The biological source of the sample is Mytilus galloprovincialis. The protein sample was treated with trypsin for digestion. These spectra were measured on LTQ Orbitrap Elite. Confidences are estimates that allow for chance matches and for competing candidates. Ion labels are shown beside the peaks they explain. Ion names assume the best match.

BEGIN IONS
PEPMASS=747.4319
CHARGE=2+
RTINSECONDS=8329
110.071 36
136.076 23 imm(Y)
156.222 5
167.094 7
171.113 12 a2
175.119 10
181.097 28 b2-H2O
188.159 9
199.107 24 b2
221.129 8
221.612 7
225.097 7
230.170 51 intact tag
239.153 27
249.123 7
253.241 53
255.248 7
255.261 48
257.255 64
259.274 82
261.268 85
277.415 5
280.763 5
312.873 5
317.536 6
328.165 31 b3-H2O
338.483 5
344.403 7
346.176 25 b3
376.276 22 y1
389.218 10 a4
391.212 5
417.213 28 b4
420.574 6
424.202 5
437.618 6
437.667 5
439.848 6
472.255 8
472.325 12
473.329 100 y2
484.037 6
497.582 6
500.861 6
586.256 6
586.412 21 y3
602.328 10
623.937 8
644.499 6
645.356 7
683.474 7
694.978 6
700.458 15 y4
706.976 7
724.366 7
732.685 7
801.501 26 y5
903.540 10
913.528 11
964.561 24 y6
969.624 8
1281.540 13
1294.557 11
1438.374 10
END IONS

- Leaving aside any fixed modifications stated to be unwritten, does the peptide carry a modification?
  Yes, the peptide has a TMT 6/10/11-plex tag on K11.

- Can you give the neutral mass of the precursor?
  1492.849 Da, i.e. (m/z − 1.00728) × 2.

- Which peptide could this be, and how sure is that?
  PTFAIYTNLPK(+229.16), 99%

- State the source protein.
  L-dopachrome isomerase (MGAL_10B024799, A0A8B6E3V3), residues 2 to 12; it is shared, with other genes numbering 2.